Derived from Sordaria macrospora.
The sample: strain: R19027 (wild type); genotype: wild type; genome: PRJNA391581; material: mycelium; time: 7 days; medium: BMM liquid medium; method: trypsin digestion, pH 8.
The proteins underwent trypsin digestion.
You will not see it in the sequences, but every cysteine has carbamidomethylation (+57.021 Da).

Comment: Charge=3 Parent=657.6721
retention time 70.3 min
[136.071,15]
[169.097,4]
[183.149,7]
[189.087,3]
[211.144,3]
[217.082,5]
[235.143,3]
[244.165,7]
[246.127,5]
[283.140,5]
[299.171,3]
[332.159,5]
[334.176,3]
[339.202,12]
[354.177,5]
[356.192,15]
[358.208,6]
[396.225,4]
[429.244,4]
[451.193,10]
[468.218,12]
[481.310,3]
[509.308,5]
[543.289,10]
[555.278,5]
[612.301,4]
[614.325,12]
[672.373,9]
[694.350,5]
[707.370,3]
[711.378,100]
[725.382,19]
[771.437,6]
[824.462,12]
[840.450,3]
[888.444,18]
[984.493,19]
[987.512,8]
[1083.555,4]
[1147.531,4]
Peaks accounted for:
y2 +PK 244.165
y3 +N 358.208
y4 +A 429.244
y5 +N 543.289
y6 +A 614.325
y7 +P 711.378
y7++ 356.192
y8 +L 824.462
y9 +C 984.493
y10 +V 1083.555
b2 +TD 217.082
b5 +PIQ 555.278
b6 +G 612.301
b7 +L 725.382
b8 +Y 888.444
b9 +V 987.512
y7-NH3 694.350
b7-H2O 707.370
a2 189.087
int PA 169.097
int PI-CO 183.149
int PI 211.144
int PAN 283.140
int IQG 299.171
int GLY 334.176
int PIQ 339.202
int PANA 354.177
int PIQG 396.225
int PANAN 468.218
int PIQGL 509.308
int PIQGLY 672.373
Peptide call: TDPIQGLYVCLPANANPK, probability 99%
Precursor error: +0.7 ppm
Protein match: Uncharacterized protein (SMACR_07978, A0A8S8ZTL5)
Position in protein: 97-114
Taxon: Sordaria macrospora
Neutral mass: 1969.994 Da